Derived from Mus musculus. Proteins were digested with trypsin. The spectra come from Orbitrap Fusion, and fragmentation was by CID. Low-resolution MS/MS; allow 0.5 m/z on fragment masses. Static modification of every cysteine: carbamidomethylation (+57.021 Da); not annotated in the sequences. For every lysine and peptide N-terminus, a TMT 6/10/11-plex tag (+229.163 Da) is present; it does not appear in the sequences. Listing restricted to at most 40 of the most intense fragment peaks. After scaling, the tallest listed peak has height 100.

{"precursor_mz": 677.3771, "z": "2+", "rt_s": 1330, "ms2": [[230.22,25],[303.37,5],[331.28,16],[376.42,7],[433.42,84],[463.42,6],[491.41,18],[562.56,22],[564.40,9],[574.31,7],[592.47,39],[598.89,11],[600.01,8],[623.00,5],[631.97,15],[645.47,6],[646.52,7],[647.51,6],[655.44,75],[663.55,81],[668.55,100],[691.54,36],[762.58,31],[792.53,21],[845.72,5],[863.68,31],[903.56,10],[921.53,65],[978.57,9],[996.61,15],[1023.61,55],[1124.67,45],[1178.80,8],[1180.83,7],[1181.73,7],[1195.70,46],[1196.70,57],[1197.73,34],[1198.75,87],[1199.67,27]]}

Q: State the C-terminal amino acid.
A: Lysine (K)

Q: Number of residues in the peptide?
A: 8 residues in total.

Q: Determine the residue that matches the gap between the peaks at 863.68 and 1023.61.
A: Here the gap is 159.93, a match for cysteine (C) with carbamidomethylation with its residue mass of 160.03.

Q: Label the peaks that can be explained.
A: 303.37 = a1; 331.28 = b1; 376.42 = y1; 433.42 = y2; 463.42 = a2; 491.41 = b2; 562.56 = y3; 564.40 = a3; 574.31 = b3-H2O; 592.47 = b3; 645.47 = y4-H2O; 646.52 = y4-NH3; 663.55 = y4; 668.55 = parent-H2O^2+; 691.54 = b4; 762.58 = y5; 792.53 = b5; 845.72 = y6-H2O; 863.68 = y6; 903.56 = b6-H2O; 921.53 = b6; 978.57 = b7; 1023.61 = y7

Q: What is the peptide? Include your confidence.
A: TCTVTEGK (99%)

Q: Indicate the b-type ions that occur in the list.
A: b1, b2, b3, b4, b5, b6 and b7.